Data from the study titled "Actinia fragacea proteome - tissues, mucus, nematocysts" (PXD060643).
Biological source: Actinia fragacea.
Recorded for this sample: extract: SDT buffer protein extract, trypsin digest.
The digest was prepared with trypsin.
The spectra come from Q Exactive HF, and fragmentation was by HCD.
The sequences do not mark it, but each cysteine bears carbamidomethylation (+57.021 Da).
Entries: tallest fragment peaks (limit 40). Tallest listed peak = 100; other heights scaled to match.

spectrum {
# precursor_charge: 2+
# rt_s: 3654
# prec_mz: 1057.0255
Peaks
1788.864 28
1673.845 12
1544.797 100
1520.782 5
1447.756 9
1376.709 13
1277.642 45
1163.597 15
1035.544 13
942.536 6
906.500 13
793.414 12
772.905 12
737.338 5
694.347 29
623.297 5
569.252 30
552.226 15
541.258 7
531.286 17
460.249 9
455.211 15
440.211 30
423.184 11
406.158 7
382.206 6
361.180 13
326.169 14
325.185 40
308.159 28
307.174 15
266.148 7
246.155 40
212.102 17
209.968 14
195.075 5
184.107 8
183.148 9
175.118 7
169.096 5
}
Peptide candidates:
- NPIDEPAVNQELVYAVDAR, near certain, 99%
Chemical formula: C92H145N25O32
Calculated monoisotopic mass: 2112.0487 Da
Backbone bonds with an ion: 17 of 18
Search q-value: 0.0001
Measured neutral mass: 2112.036 Da
Matched peaks: 175.118 -> y1, 246.155 -> y2, 361.180 -> y3, 460.249 -> y4, 531.286 -> y5, 694.347 -> y6, 793.414 -> y7, 906.500 -> y8, 1035.544 -> y9, 1163.597 -> y10, 1277.642 -> y11, 1376.709 -> y12, 1447.756 -> y13, 1544.797 -> y14, 772.905 -> y14++, 1673.845 -> y15, 1788.864 -> y16, 212.102 -> b2, 325.185 -> b3, 440.211 -> b4, 569.252 -> b5, 737.338 -> b7, 195.075 -> b2-NH3, 307.174 -> b3-H2O, 308.159 -> b3-NH3, 423.184 -> b4-NH3, 552.226 -> b5-NH3, 184.107 -> a2, 541.258 -> a5, 169.096 -> int(PA), 326.169 -> int(PID), 382.206 -> int(PAVN), 455.211 -> int(PIDE), 623.297 -> int(PIDEPA)